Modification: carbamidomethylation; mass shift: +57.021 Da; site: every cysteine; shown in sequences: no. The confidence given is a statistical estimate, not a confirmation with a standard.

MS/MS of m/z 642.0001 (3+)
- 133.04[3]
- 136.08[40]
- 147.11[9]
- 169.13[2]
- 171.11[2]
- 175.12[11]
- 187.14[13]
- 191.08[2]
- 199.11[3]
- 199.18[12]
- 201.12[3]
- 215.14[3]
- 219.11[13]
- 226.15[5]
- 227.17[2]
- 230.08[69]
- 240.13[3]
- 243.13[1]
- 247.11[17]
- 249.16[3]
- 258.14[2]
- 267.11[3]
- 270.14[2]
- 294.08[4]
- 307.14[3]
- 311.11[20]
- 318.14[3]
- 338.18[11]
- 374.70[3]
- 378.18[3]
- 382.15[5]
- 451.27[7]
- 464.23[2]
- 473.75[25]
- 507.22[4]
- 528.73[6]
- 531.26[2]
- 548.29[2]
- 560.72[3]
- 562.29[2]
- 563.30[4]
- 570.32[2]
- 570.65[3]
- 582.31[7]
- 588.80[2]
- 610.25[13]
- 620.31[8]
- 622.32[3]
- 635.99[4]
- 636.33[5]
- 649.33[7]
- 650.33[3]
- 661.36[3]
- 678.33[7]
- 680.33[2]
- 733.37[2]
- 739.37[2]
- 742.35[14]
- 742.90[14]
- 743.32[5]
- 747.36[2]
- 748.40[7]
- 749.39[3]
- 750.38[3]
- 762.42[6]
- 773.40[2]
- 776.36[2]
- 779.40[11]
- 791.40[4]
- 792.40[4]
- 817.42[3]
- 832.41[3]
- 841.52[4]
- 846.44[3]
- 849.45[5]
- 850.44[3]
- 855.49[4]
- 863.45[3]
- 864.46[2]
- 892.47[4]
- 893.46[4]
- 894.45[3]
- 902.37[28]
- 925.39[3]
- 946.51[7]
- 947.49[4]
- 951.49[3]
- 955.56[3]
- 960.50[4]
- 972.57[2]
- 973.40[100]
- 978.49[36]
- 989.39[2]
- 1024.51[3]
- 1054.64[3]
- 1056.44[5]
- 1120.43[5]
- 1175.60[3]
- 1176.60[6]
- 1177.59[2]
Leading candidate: IRYESLTDPTKLEACK (confidence 99%)
Modifications: only the fixed ones; Elemental formula: C83H138N22O28S; Calculated monoisotopic mass: 1922.9772 Da; Error: +0.7 ppm; Matched intensity: 27%; Bonds covered: 12 of 15; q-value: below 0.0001; From protein: Heat shock protein 83 (A0A7M7GKI1); Residues: 58-73; Protein's organism: Nasonia vitripennis
Assigned peaks: 133.04 [imm C(cam)]; 136.08 [imm Y]; 147.11 [y1]; 307.14 [y2]; 374.70 [y6++]; 378.18 [y3]; 473.75 [y8++]; 507.22 [y4]; 531.26 [y9++]; 562.29 [b4]; 588.80 [b10++]; 620.31 [y5]; 635.99 [precursor-H2O+++]; 636.33 [precursor-NH3+++]; 649.33 [b5]; 748.40 [y6]; 762.42 [b6]; 832.41 [y7-NH3]; 846.44 [b7-NH3]; 849.45 [y7]; 863.45 [b7]; 946.51 [y8]; 960.50 [b8-H2O]; 978.49 [b8]; 1176.60 [b10]

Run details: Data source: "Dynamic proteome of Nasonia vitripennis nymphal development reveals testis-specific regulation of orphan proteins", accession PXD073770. Species sampled: Nasonia vitripennis. The digest was prepared with trypsin. The measurements were made on Q Exactive HF.